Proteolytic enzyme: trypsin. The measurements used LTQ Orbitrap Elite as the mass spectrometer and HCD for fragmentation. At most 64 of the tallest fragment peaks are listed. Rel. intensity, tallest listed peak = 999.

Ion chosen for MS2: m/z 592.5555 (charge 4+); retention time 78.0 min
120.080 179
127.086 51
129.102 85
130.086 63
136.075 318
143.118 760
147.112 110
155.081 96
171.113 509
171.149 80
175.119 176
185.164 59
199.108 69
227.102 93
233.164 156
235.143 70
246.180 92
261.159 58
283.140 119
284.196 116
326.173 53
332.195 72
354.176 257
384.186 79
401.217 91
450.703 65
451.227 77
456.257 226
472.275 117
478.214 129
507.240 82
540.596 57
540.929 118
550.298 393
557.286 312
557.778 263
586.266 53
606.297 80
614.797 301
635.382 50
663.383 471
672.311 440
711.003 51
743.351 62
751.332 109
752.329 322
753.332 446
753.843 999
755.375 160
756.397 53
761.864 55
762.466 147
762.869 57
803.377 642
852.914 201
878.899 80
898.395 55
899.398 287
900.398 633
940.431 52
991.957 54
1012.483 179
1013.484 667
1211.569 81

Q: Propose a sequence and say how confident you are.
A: PGQAPVLVVYDDSDRPSGIPER (0.99)

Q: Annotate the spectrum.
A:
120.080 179 unknown
127.086 51 a2
129.102 85 unknown
130.086 63 unknown
136.075 318 imm(Y)
143.118 760 internal GI-CO
147.112 110 unknown
155.081 96 b2
171.113 509 internal GI
171.149 80 unknown
175.119 176 y1
185.164 59 unknown
199.108 69 internal PE-CO
227.102 93 internal PE
233.164 156 unknown
235.143 70 unknown
246.180 92 unknown
261.159 58 unknown
283.140 119 b3
284.196 116 unknown
326.173 53 unknown
332.195 72 unknown
354.176 257 b4
384.186 79 y3-NH3
401.217 91 y3
450.703 65 unknown
451.227 77 b5
456.257 226 y8^2
472.275 117 unknown
478.214 129 unknown
507.240 82 unknown
540.596 57 unknown
540.929 118 unknown
550.298 393 b6
557.286 312 y10^2
557.778 263 unknown
586.266 53 unknown
606.297 80 unknown
614.797 301 y11^2
635.382 50 a7
663.383 471 b7
672.311 440 y12^2
711.003 51 unknown
743.351 62 unknown
751.332 109 unknown
752.329 322 unknown
753.332 446 unknown
753.843 999 y13^2
755.375 160 unknown
756.397 53 unknown
761.864 55 unknown
762.466 147 unknown
762.869 57 unknown
803.377 642 y14^2
852.914 201 y15^2
878.899 80 unknown
898.395 55 unknown
899.398 287 unknown
900.398 633 unknown
940.431 52 unknown
991.957 54 unknown
1012.483 179 unknown
1013.484 667 unknown
1211.569 81 y11-NH3

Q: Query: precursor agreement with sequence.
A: m/z (calc) = 592.5539; error = +2.6 ppm.

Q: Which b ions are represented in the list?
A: b2, b3, b4, b5, b6 and b7.

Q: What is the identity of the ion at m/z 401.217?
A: It is y3 at m/z 401.217: the last 3 residues (PER), charge 1+.